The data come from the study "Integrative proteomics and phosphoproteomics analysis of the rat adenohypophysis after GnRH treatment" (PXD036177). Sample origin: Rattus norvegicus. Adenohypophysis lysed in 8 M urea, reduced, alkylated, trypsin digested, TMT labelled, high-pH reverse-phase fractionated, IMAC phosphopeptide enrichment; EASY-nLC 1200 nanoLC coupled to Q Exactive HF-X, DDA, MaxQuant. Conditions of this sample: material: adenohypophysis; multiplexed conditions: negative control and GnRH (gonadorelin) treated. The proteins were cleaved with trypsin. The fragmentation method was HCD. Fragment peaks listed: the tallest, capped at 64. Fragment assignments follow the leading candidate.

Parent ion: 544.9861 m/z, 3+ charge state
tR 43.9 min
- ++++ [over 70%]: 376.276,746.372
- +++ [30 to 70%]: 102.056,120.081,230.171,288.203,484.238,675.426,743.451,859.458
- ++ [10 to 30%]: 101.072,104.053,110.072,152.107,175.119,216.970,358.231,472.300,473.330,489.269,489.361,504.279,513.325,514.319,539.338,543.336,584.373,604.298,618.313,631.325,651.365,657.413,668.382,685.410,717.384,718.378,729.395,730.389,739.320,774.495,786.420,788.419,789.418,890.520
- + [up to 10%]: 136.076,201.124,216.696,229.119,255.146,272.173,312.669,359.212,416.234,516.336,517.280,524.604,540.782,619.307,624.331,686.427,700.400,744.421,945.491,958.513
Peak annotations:
| m/z | ion |
|---|---|
| 376.276 | y1 |
| 489.361 | y2 |
| 675.426 | y4 |
| 774.495 | y5 |
| 358.231 | b1 |
| 489.269 | b2 |
| 618.313 | b3 |
| 746.372 | b4 |
| 859.458 | b5 |
| 657.413 | y4-H2O |
| 718.378 | a4 |
| 101.072 | imm(Q) |
| 102.056 | imm(E) |
| 104.053 | imm(M) |
| 230.171 | tag ion |
Candidate peptides:
  (+229.16)-QMEQIVEGIK(+229.16): near certain, 99%
Mods: a TMT 6/10/11-plex tag on the N-terminus and a TMT 6/10/11-plex tag on K10 | Calculated mass: 1631.9322 Da | Error: +2.6 ppm | Matched intensity: 40% | Backbone bonds with an ion: 8 of 9 | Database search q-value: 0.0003 | Residues whose order the peaks leave open: E7-G8